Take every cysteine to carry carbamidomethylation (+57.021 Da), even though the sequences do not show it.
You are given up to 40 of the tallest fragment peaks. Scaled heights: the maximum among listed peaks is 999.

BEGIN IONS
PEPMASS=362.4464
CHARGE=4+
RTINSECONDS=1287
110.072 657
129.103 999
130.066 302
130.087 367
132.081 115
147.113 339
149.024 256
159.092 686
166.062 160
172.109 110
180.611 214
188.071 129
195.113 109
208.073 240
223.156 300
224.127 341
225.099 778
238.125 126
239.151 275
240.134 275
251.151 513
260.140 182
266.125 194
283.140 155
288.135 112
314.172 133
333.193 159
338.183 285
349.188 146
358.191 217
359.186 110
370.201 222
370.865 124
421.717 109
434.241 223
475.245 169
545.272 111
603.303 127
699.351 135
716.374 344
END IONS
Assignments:
| m/z | ion |
|---|---|
| 147.113 | y1 |
| 333.193 | y2 |
| 434.241 | y3 |
| 716.374 | y6 |
| 225.099 | b2 |
| 338.183 | b3 |
| 475.245 | b4 |
| 238.125 | b4^2 |
| 603.303 | b5 |
| 129.103 | y1-18 |
| 130.087 | y1-17 |
| 545.272 | y4-17 |
| 699.351 | y6-17 |
| 358.191 | parent-17^4 |
| 223.156 | HL-28 internal |
| 251.151 | HL internal |
| 260.140 | TW-28 internal |
| 266.125 | HQ internal |
| 283.140 | PGQ internal |
| 288.135 | TW internal |
| 110.072 | immonium H |
| 159.092 | immonium W |
Peptide candidates:
1) SHLHQKPGQTWK (prob. 99%)
Modified residues: none
Elemental formula: C65H99N21O17
Monoisotopic mass: 1445.7528 Da
Mass error: +2.6 ppm
Share of listed intensity explained: 68%
Bond coverage: 8 of 11
Protein: Alpha-ketoglutarate-dependent dioxygenase alkB homolog 3 (ALKBH3, Q96Q83)
Position in protein: 32-43
Residues whose order the peaks leave open: S1-H2, P7-Q9

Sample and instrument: Organism(s): Homo sapiens. The digesting enzyme was trypsin. Fragmentation: HCD.